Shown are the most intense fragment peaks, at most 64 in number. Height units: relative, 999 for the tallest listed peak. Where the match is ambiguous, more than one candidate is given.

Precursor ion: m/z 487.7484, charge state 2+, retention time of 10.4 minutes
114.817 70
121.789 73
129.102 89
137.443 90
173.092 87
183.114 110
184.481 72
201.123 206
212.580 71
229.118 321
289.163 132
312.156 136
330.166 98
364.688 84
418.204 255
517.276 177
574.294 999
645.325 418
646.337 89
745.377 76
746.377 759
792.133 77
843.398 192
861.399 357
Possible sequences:
1) LDTAGVENR	0.99
Precursor mass error: -0.6 ppm; Explained intensity: 84%; Cleavages seen: 7 of 8; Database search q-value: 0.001; Protein match: Small ribosomal subunit protein uS12 (rpsL, A0A4P9CAM2); Position in protein: 102-110; Precursor neutral mass: 973.482 Da; Peptide ends: one end was not made by the enzyme
Labelled peaks:
114.817 70 unassigned
121.789 73 unassigned
129.102 89 unassigned
137.443 90 unassigned
173.092 87 int. TA
183.114 110 unassigned
184.481 72 unassigned
201.123 206 a_2
212.580 71 unassigned
229.118 321 b_2
289.163 132 y_2
312.156 136 b_3-H2O
330.166 98 b_3
364.688 84 y_7-H2O 2+
418.204 255 y_3
517.276 177 y_4
574.294 999 y_5
645.325 418 y_6
646.337 89 unassigned
745.377 76 unassigned
746.377 759 y_7
792.133 77 unassigned
843.398 192 y_8-H2O
861.399 357 y_8

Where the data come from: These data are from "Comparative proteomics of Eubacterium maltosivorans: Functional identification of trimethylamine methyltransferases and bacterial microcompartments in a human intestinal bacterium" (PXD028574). Biological source: Eubacterium maltosivorans. Cell pellets were sonicated, reduced (DTT), denatured (urea), alkylated (acrylamide), cleaned up by PAC on speedbeads, trypsin-digested overnight; peptides analysed by nanoLC-MS/MS on an Orbitrap Exploris 480. Digestion enzyme: trypsin. Fragment spectra were generated by HCD and measured on Orbitrap Exploris 480.